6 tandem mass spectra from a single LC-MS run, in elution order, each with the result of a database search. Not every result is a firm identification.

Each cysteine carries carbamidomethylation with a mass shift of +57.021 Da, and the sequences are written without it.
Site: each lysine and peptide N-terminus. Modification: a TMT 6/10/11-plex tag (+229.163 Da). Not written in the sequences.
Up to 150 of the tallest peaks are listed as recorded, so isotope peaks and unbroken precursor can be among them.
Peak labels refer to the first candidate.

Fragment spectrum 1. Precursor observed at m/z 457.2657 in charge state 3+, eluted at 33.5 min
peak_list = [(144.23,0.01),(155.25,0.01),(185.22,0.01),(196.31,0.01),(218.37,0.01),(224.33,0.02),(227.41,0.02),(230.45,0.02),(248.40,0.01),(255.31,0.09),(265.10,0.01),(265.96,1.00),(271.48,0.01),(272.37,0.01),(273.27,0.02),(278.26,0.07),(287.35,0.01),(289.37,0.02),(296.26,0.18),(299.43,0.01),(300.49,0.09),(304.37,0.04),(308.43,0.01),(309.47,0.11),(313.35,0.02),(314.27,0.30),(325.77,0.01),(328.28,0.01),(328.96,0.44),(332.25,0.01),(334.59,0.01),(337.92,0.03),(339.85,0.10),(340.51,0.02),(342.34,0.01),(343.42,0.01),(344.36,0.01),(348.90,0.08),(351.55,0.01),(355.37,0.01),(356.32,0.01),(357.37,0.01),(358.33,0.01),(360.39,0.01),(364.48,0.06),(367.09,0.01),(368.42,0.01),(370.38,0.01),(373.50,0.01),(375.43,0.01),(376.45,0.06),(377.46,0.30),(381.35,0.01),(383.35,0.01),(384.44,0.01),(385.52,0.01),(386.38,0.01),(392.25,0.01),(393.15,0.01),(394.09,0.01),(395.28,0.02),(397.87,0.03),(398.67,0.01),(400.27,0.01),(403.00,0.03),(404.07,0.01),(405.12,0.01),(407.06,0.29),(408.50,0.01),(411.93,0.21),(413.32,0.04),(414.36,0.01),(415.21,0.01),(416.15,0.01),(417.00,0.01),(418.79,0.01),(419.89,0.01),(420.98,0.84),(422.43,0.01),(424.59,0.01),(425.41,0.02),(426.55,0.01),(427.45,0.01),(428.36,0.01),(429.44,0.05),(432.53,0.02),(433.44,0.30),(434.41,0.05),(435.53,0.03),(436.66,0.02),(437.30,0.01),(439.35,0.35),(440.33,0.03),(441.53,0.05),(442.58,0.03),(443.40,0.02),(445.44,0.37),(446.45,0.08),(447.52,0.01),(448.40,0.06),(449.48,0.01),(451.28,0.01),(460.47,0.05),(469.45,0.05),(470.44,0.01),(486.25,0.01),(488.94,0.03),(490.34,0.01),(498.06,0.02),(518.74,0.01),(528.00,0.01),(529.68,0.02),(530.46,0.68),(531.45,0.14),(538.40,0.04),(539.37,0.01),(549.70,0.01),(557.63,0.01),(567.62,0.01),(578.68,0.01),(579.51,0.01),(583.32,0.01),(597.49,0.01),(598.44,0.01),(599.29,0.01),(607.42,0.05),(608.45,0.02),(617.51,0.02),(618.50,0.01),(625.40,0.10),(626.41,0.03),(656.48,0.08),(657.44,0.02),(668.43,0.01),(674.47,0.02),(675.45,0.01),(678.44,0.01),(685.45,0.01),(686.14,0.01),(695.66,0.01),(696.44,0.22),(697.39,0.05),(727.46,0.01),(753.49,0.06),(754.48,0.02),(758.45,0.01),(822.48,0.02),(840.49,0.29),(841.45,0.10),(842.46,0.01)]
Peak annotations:
376.45,y1
433.44,y2
530.46,y3
265.96,y3^2+
617.51,y4
309.47,y4^2+
674.47,y5
337.92,y5^2+
445.44,y8^2+
538.40,b4
625.40,b5
313.35,b5^2+
696.44,b6
348.90,b6^2+
753.49,b7
377.46,b7^2+
840.49,b8
420.98,b8^2+
469.45,b9^2+
656.48,y5-18
607.42,b5-18
339.85,b6-18^2+
411.93,b8-18^2+
434.41,y2 13C
531.45,y3 13C
539.37,b4 13C
608.45,b5-18 13C
618.50,y4 13C
626.41,b5 13C
675.45,y5 13C
697.39,b6 13C
754.48,b7 13C
841.45,b8 13C
Peptide call: GPPGSAGSPGK 99%
Modifications: only the fixed ones
Matched intensity: 61%
Bond coverage: 8 of 10
Neutral mass: 1368.775 Da

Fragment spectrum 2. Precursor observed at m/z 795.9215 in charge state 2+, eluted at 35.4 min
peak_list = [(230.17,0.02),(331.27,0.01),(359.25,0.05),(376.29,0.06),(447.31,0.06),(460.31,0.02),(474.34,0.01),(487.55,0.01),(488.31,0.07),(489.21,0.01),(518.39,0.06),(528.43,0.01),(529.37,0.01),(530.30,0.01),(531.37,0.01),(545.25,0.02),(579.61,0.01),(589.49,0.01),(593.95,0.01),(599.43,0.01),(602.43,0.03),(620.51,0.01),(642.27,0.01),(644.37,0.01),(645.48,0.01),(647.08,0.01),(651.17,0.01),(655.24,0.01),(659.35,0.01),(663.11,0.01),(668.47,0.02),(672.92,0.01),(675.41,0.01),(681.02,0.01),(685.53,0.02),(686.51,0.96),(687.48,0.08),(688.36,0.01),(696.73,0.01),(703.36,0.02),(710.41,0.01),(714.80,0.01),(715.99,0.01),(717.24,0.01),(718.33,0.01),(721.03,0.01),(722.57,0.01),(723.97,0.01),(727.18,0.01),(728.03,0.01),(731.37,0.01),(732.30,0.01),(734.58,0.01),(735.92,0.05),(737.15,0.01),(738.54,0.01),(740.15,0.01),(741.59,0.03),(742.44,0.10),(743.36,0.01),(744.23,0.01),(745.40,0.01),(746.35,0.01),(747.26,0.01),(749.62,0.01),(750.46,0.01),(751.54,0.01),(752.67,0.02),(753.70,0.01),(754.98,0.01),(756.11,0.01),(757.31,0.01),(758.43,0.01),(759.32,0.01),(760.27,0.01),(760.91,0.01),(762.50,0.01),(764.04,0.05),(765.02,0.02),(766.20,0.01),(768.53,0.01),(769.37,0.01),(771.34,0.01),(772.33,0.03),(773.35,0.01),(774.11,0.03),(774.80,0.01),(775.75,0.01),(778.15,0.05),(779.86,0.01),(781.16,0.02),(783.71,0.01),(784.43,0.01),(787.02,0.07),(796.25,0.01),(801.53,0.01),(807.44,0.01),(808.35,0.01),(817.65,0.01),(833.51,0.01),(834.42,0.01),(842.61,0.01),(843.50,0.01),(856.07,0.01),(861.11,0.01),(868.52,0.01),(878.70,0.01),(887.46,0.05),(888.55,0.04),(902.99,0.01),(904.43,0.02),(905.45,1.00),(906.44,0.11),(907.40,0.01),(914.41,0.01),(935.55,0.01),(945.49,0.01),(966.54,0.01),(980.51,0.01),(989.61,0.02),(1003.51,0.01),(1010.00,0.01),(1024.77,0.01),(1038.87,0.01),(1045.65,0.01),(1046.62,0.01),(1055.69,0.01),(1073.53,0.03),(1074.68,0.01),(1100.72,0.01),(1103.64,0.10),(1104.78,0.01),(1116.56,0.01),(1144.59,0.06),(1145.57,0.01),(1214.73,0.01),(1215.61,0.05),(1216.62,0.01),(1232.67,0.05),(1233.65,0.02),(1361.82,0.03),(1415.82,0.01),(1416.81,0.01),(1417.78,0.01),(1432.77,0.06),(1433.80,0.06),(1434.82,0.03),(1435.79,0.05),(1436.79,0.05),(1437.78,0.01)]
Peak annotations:
376.29,y1
447.31,y2
518.39,y3
686.51,y5
1103.64,y10
1232.67,y11
488.31,b2
545.25,b3
602.43,b4
703.36,b5
905.45,b7
1073.53,b9
1144.59,b10
772.33,b6-18
887.46,b7-18
460.31,a2
787.02,parent-18^2+
489.21,b2 13C
687.48,y5 13C
773.35,b6-18 13C
906.44,b7 13C
1074.68,b9 13C
1104.78,y10 13C
1145.57,b10 13C
1233.65,y11 13C
Peptide call: EEGGTSDPAAAK 99%
Modifications: only the fixed ones
Matched intensity: 65%
Bond coverage: 9 of 11
Neutral mass: 1589.828 Da

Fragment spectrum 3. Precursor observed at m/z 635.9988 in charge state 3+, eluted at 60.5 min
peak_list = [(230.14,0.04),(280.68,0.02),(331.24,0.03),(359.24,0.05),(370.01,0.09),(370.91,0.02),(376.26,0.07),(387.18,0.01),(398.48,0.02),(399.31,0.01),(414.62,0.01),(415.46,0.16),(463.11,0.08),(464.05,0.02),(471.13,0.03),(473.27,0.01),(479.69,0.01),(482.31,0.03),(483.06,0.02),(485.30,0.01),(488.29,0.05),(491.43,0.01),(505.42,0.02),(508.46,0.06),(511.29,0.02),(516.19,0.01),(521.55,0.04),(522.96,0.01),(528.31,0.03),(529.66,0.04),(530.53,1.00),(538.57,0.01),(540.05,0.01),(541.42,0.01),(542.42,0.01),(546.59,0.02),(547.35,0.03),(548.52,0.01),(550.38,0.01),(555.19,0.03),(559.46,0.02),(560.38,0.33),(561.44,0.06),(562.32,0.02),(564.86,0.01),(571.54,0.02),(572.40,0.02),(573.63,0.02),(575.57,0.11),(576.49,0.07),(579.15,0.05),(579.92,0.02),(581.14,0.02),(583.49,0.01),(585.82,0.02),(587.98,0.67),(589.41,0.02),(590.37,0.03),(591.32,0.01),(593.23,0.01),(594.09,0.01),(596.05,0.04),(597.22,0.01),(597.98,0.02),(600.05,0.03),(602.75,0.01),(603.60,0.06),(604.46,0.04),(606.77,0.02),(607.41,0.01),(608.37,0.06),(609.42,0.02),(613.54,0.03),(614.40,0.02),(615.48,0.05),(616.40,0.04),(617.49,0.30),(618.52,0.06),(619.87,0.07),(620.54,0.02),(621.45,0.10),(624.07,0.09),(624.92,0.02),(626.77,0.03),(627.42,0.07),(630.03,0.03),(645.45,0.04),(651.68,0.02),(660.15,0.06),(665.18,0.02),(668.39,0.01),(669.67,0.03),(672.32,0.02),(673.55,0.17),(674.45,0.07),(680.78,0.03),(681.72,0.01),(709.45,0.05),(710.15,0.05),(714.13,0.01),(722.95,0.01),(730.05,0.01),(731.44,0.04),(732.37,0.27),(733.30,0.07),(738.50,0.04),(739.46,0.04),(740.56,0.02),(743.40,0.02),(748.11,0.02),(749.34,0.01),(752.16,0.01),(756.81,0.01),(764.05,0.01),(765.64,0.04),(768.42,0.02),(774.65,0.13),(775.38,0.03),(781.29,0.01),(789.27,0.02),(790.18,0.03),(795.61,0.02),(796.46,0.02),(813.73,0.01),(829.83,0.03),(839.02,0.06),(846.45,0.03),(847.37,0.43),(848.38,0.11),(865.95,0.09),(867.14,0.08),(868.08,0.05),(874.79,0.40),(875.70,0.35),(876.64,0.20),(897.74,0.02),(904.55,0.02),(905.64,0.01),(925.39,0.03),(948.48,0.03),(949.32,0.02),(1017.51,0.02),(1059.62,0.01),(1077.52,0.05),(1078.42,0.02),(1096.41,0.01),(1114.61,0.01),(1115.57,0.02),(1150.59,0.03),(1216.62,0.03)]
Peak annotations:
376.26,y1
560.38,y3
673.55,y4
415.46,y5^2+
530.53,y7^2+
587.98,y8^2+
645.45,y9^2+
774.65,y11^2+
488.29,b2
732.37,b4
847.37,b5
948.48,b6
1077.52,b7
617.49,b8^2+
331.24,a1
561.44,y3 13C
674.45,y4 13C
733.30,b4 13C
848.38,b5 13C
949.32,b6 13C
1078.42,b7 13C
Peptide call: EEEDDTERLPSK 99%
Modifications: only the fixed ones
Matched intensity: 47%
Bond coverage: 10 of 11
Neutral mass: 1904.975 Da

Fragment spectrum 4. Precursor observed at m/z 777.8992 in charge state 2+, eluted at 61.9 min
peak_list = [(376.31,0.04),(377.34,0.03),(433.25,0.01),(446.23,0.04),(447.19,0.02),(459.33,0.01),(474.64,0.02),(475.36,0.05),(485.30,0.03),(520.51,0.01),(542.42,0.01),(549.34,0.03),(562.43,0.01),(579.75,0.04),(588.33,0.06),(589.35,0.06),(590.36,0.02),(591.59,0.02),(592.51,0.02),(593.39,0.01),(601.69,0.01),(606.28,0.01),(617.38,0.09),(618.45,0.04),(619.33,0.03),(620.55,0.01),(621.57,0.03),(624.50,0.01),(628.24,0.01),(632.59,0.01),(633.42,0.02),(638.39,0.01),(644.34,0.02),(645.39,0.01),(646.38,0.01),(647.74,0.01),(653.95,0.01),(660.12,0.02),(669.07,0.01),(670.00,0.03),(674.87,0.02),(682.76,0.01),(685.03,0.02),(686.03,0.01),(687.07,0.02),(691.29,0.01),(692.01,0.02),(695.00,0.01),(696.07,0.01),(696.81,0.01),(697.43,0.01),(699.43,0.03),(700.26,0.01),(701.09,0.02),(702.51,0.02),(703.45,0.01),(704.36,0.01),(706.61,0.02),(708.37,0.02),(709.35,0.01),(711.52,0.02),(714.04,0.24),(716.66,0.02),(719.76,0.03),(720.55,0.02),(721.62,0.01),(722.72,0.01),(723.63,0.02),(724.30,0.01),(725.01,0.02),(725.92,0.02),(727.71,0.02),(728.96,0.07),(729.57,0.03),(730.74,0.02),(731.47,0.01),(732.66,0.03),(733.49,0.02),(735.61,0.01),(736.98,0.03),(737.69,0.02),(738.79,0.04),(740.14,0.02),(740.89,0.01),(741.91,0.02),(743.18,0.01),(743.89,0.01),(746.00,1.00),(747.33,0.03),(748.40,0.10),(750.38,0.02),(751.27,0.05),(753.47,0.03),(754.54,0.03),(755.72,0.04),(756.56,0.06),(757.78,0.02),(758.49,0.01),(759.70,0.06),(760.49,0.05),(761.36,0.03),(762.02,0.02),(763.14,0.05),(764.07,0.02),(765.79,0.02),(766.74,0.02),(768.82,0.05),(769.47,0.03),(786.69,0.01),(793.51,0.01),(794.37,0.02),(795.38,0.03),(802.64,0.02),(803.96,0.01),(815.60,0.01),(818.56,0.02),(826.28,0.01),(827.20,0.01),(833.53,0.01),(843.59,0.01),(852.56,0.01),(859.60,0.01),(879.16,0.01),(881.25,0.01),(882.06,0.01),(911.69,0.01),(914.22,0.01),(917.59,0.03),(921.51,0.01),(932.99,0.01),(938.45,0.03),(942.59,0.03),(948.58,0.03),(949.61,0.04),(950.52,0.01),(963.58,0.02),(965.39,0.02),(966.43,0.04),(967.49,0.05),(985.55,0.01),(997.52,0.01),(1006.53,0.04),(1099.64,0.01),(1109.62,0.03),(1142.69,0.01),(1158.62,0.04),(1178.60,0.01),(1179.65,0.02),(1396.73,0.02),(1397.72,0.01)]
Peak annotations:
376.31,y1
1006.53,y7
549.34,b3
1179.65,b9
Peptide call: M[Oxidation]GDM[Oxidation]PELSGK 50% or M[Oxidation]GDDSEWLK 10% or none of these 40%
More than one sequence is compatible with the scan.
Neutral mass: 1553.784 Da

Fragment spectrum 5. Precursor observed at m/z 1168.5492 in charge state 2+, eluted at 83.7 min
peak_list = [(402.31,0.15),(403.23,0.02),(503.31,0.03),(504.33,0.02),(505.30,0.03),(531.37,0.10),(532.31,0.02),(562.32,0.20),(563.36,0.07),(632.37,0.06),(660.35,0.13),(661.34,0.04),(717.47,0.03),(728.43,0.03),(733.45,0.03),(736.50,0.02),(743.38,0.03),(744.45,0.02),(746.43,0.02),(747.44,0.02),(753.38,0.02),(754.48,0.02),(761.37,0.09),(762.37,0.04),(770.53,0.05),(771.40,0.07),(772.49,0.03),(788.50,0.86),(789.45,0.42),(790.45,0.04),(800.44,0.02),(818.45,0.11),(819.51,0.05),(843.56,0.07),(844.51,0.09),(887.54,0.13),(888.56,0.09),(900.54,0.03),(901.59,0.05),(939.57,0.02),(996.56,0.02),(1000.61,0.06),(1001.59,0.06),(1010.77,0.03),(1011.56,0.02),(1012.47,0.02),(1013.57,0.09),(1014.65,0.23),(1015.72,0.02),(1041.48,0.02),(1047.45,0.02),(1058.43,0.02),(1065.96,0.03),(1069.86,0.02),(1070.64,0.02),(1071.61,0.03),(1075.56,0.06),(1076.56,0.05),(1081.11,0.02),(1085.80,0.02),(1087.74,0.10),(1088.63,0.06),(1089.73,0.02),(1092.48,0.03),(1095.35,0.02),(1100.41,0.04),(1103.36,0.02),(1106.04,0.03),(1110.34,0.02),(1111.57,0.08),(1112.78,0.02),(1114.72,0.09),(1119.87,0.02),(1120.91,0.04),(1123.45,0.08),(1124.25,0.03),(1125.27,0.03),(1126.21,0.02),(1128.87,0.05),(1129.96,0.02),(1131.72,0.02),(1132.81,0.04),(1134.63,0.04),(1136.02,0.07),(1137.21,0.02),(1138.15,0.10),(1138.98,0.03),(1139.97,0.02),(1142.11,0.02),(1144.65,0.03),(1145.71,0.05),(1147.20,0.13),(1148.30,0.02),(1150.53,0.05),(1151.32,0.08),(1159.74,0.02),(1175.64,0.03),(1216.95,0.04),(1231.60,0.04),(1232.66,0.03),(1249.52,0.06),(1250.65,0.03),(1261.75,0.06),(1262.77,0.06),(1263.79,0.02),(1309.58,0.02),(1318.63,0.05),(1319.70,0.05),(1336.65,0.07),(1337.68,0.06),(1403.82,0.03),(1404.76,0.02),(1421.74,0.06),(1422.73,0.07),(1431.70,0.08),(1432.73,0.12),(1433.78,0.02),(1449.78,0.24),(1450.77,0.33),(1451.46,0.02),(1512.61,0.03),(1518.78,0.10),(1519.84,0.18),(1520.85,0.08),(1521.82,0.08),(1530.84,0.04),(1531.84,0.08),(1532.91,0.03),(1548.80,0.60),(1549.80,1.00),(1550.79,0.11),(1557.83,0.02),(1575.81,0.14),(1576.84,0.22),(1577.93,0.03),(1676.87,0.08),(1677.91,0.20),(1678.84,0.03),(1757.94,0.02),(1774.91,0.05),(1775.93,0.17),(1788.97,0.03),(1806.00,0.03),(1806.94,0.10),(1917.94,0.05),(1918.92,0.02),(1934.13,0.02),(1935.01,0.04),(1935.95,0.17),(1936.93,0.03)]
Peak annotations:
505.30,y5
562.32,y6
788.50,y8
887.54,y9
1000.61,y10
1087.74,y11
1261.75,y13
1518.78,y15
1575.81,y16
1676.87,y17
1806.00,y18
1935.01,y19
402.31,b2
531.37,b3
660.35,b4
761.37,b5
818.45,b6
1075.56,b8
1249.52,b10
1336.65,b11
1449.78,b12
1548.80,b13
1774.91,b15
770.53,y8-18
771.40,y8-17
1403.82,y14-18
1557.83,y16-18
1788.97,y18-17
1917.94,y19-17
743.38,b5-18
800.44,b6-18
1144.65,b9-18
1231.60,b10-18
1318.63,b11-18
1431.70,b12-18
1432.73,b12-17
1530.84,b13-18
503.31,a3
632.37,a4
733.45,a5
1134.63,a9
403.23,b2 13C
532.31,b3 13C
563.36,y6 13C
661.34,b4 13C
762.37,b5 13C
772.49,y8-17 13C
789.45,y8 13C
819.51,b6 13C
888.56,y9 13C
1076.56,b8 13C
1088.63,y11 13C
1232.66,b10-18 13C
1250.65,b10 13C
1262.77,y13 13C
1319.70,b11-18 13C
1337.68,b11 13C
1433.78,b12-17 13C
1918.92,y19-17 13C
Peptide call: GDEETGPCSSSLVPEGTGATR 99%
Modifications: only the fixed ones
Matched intensity: 49%
Bond coverage: 12 of 20
Neutral mass: 2335.084 Da

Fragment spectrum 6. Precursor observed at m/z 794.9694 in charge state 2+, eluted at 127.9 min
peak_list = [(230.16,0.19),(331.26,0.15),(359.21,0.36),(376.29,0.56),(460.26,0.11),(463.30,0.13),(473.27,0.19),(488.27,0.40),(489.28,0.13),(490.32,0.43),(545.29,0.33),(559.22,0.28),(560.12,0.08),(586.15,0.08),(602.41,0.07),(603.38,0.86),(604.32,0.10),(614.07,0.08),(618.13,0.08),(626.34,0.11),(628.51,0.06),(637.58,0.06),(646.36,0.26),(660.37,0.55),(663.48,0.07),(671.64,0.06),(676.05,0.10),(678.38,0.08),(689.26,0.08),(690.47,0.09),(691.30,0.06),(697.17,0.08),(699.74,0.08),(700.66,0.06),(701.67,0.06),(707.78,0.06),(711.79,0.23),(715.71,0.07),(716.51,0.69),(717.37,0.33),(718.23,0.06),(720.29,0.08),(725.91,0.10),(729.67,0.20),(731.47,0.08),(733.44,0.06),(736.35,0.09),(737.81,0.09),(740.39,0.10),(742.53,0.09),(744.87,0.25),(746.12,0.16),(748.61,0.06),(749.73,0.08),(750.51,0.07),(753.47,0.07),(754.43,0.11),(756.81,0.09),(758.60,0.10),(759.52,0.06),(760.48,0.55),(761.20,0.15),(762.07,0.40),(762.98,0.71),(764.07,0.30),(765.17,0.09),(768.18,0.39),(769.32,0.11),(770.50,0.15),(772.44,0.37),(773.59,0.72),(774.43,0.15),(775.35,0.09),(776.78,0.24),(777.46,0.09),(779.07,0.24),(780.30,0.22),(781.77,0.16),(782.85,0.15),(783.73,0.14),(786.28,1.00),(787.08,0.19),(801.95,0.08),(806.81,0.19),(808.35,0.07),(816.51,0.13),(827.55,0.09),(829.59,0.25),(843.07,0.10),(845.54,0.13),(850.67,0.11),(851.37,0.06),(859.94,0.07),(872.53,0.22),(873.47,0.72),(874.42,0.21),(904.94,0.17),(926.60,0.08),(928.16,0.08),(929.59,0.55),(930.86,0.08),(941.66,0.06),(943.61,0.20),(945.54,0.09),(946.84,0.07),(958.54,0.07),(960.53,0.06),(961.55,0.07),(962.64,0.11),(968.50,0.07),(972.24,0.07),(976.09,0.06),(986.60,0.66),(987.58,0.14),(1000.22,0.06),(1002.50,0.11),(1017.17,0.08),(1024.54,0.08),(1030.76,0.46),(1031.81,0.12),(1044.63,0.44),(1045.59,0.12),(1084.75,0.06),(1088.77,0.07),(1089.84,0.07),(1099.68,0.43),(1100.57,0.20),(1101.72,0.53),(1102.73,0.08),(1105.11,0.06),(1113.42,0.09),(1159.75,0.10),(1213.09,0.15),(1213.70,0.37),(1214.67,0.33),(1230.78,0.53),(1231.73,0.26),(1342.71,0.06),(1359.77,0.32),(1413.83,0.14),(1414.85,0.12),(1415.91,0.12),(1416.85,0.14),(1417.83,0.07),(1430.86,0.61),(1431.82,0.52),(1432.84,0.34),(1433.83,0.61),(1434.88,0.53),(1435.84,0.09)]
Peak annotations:
376.29,y1
490.32,y2
603.38,y3
716.51,y4
829.59,y5
943.61,y6
1030.76,y7
1101.72,y8
1230.78,y9
359.21,b1
488.27,b2
559.22,b3
646.36,b4
760.48,b5
873.47,b6
986.60,b7
1099.68,b8
1213.70,b9
926.60,y6-17
1084.75,y8-17
968.50,b7-18
331.26,a1
460.26,a2
845.54,a6
958.54,a7
786.28,parent-18^2+
489.28,b2 13C
560.12,b3 13C
604.32,y3 13C
717.37,y4 13C
874.42,b6 13C
987.58,b7 13C
1031.81,y7 13C
1100.57,b8 13C
1102.73,y8 13C
1214.67,b9 13C
1231.73,y9 13C
Peptide call: EEASNILLNK 99%
Modifications: only the fixed ones
Matched intensity: 41%
Bond coverage: 9 of 9
Neutral mass: 1587.924 Da

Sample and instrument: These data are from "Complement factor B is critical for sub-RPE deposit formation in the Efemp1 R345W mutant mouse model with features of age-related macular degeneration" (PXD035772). The sample was prepared from Mus musculus. Whole eyes minus lens; reduction, alkylation, ethanol-chloroform precipitation, trypsin digestion, TMT11 labelling, pooled, high-pH reversed-phase fractionation into 12 fractions, SPS-MS3 on Orbitrap Fusion Lumos. The protein sample was treated with trypsin for digestion. Note that the data were acquired on Orbitrap Fusion Lumos with CID fragmentation. Fragments were measured at unit resolution, so match them within 0.5 m/z.